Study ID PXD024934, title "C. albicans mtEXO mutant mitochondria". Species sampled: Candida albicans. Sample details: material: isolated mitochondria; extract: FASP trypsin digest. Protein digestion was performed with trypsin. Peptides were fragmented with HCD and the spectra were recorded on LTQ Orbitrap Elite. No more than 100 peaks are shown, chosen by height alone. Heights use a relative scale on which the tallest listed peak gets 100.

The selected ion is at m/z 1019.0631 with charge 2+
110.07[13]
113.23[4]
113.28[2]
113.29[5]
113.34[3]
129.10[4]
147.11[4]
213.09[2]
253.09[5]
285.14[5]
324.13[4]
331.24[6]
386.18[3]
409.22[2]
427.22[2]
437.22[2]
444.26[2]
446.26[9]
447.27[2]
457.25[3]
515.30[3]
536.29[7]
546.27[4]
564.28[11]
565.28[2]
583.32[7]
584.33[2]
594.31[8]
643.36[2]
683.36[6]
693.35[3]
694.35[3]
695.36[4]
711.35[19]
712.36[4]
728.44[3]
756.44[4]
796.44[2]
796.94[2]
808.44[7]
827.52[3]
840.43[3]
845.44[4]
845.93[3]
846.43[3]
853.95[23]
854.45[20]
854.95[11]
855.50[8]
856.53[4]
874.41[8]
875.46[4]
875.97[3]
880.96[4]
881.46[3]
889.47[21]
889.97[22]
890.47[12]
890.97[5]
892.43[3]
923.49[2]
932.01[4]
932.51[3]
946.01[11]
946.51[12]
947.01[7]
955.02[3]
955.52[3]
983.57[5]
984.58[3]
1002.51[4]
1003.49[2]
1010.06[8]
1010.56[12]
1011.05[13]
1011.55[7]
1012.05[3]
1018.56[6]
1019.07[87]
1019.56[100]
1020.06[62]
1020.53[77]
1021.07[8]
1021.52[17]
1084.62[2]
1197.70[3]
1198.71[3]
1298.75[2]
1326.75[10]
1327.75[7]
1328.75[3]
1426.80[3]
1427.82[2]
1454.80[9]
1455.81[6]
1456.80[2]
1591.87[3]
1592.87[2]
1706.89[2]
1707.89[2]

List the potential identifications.
RSTVAQLVQTLEQHDALK
Confidence: 99%

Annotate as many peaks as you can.
110.07 → immonium H
129.10 → y1-H2O+
147.11 → y1+
253.09 → int(HD)
324.13 → int(HDA)
331.24 → y3+
437.22 → int(HDAL)
444.26 → b4+
446.26 → y4+
447.27 → y4+ M+1
515.30 → b5+
583.32 → y5+
584.33 → y5+ M+1
643.36 → b6+
728.44 → a7+
756.44 → b7+
796.44 → b14++
827.52 → a8+
840.43 → y7+
845.44 → b15-NH3++
853.95 → b15++
854.45 → b15++ M+1
854.95 → b15++ M+2
855.50 → b8+
880.96 → b16-NH3++
881.46 → b16-NH3++ M+1
889.47 → b16++
889.97 → b16++ M+1
890.47 → b16++ M+2
890.97 → b16++ M+3
932.01 → y17-H2O++
932.51 → y17-H2O++ M+1
946.01 → b17++
946.51 → b17++ M+1
947.01 → b17++ M+2
983.57 → b9+
984.58 → b9+ M+1
1010.06 → prec-H2O++
1010.56 → prec-NH3++
1011.05 → prec-NH3++ M+1
1011.55 → prec-NH3++ M+2
1012.05 → prec-NH3++ M+3
1019.07 → prec++
1019.56 → prec++ M+1
1020.06 → prec++ M+2
1084.62 → b10+
1197.70 → b11+
1198.71 → b11+ M+1
1298.75 → a12+
1326.75 → b12+
1327.75 → b12+ M+1
1328.75 → b12+ M+2
1454.80 → b13+
1455.81 → b13+ M+1
1456.80 → b13+ M+2
1591.87 → b14+
1592.87 → b14+ M+1
1706.89 → b15+
1707.89 → b15+ M+1

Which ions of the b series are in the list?
b4, b5, b6, b7, b8, b9, b10, b11, b12, b13, b14, b15, b16 and b17.